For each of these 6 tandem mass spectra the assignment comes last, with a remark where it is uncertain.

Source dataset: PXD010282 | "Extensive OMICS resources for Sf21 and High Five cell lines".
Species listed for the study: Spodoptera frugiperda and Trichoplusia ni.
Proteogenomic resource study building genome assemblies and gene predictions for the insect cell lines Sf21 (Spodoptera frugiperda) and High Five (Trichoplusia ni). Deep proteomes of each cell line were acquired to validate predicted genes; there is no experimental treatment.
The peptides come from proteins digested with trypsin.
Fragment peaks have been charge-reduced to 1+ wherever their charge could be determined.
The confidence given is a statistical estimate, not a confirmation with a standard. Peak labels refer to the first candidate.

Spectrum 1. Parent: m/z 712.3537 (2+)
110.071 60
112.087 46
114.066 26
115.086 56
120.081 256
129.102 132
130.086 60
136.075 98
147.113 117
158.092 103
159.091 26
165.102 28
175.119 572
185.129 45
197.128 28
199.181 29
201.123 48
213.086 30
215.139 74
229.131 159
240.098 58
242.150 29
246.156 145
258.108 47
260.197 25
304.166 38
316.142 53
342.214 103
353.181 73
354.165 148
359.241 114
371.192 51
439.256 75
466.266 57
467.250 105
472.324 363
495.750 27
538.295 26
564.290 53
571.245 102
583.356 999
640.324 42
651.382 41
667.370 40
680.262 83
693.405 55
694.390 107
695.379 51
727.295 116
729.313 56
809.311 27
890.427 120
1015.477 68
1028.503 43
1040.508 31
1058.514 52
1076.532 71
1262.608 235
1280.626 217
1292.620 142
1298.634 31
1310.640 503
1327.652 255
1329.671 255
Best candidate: no peptide assigned
Measured neutral mass: 1422.693 Da

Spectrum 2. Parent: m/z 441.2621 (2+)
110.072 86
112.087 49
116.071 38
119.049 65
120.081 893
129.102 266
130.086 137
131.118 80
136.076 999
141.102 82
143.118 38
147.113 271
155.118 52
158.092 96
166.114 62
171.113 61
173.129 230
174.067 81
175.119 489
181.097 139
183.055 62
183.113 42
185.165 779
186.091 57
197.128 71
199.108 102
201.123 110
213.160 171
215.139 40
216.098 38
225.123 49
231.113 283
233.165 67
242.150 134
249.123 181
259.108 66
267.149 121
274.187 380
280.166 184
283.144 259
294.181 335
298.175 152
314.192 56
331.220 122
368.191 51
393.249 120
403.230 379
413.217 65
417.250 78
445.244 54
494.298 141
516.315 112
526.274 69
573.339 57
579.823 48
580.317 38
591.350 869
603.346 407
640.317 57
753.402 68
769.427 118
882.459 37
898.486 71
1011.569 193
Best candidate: not identified
Measured neutral mass: 880.510 Da

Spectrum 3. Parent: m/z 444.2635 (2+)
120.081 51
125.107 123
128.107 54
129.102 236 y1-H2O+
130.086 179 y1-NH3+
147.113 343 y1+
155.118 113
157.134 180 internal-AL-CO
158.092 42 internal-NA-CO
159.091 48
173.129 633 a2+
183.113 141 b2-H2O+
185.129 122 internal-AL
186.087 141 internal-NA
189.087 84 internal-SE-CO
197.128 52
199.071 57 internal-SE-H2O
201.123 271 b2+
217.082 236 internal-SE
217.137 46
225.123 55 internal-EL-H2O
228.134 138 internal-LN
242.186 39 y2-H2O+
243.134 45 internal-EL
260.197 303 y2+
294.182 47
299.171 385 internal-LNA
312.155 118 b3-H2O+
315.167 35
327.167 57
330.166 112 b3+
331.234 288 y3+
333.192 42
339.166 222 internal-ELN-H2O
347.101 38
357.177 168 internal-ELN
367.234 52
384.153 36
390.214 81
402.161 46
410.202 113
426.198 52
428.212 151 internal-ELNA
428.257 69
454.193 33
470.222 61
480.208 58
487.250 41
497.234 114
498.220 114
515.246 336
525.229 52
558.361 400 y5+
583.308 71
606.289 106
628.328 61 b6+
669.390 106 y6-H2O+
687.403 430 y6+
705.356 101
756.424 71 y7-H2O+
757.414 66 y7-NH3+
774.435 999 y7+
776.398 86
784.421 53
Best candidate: LSELNALK (90%)
Elemental formula: C39H70N10O13
Monoisotopic mass: 886.5124 Da
Matched intensity: 74%
Measured neutral mass: 886.512 Da

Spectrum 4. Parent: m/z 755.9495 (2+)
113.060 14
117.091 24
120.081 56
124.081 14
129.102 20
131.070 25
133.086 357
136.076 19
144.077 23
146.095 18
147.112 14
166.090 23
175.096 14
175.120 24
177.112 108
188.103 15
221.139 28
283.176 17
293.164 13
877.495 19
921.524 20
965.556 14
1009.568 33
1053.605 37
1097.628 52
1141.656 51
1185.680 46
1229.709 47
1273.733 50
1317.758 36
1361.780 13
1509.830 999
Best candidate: not identified
Measured neutral mass: 1509.884 Da

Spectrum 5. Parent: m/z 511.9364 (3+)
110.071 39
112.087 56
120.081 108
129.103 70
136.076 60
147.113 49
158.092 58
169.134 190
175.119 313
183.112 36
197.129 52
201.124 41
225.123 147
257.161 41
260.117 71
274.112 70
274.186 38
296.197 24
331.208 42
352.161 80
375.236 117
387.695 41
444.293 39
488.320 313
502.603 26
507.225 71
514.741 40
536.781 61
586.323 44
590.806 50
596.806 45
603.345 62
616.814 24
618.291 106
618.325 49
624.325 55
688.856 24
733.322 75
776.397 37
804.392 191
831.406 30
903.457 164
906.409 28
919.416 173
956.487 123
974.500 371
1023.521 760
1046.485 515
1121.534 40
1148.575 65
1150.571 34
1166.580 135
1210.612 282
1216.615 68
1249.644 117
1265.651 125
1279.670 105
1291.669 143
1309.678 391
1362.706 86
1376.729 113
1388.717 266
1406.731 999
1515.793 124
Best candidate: not identified
Measured neutral mass: 1532.787 Da

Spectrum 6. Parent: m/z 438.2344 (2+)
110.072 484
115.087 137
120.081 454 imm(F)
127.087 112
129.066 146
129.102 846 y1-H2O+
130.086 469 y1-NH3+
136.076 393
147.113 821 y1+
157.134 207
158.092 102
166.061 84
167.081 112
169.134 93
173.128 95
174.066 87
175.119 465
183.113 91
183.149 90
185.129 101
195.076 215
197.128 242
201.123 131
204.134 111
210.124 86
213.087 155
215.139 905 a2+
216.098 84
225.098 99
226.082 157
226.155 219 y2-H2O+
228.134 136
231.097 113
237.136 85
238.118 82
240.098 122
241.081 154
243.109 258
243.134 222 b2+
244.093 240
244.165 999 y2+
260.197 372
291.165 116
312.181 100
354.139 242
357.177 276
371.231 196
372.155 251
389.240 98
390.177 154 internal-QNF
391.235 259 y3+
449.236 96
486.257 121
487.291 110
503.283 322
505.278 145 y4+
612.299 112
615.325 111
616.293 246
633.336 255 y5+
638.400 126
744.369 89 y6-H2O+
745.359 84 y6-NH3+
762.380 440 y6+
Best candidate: LEQNFPK (98%)
Elemental formula: C40H62N10O12
Monoisotopic mass: 874.4549 Da
Matched intensity: 44%
Measured neutral mass: 874.454 Da